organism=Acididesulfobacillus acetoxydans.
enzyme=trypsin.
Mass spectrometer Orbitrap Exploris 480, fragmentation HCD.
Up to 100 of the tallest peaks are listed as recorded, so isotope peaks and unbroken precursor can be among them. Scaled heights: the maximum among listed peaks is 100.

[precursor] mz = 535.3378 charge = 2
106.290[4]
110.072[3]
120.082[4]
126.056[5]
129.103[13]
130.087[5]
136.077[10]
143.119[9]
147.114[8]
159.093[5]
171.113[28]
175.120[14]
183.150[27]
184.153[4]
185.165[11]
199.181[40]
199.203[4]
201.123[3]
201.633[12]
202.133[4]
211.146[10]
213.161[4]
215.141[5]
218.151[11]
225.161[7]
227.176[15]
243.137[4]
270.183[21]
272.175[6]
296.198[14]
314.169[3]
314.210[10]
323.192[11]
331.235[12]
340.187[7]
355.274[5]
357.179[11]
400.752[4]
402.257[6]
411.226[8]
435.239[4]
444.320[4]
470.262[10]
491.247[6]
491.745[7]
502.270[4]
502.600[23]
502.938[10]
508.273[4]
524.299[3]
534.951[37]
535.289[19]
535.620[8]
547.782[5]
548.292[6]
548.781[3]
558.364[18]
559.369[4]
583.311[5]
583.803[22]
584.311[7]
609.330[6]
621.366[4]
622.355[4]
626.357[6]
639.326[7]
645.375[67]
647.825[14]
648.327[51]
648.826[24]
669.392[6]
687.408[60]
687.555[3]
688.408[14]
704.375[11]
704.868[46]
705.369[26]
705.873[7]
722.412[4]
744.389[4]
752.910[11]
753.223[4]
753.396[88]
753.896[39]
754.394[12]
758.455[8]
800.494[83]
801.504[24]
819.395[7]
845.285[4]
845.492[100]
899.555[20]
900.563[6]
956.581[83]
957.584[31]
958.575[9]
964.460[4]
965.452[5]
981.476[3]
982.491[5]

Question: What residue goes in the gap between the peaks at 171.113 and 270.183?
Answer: The match is valine (V): gap 99.070, residue mass 99.068.

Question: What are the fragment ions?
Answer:
y1 147.114
y2 218.151
y3 331.235
y4 444.320
y5 558.364
y6 687.408
y7 800.494
y7++ 400.752
y8 899.555
y9 956.581
b2 171.113
b3 270.183
b6 626.357
y1-H2O 129.103
y1-NH3 130.087
y2-NH3 201.123
y3-NH3 314.210
y6-H2O 669.392
b6-NH3 609.330
b7-NH3 722.412
a2 143.119
int IEN 357.179
int IENL 470.262
y5 M+1 559.369
y6 M+1 688.408
y7 M+1 801.504
y8 M+1 900.563
y9 M+1 957.584

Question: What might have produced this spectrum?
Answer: IGVIENLLAK
Estimated confidence: 99%
Apparently also in the isolation window: IISLPLYPR (2+), giving y1 175.120, b2 227.176, y2 272.175, y3 435.239, y5 645.375, y6 758.455, y7 845.492, y8 958.575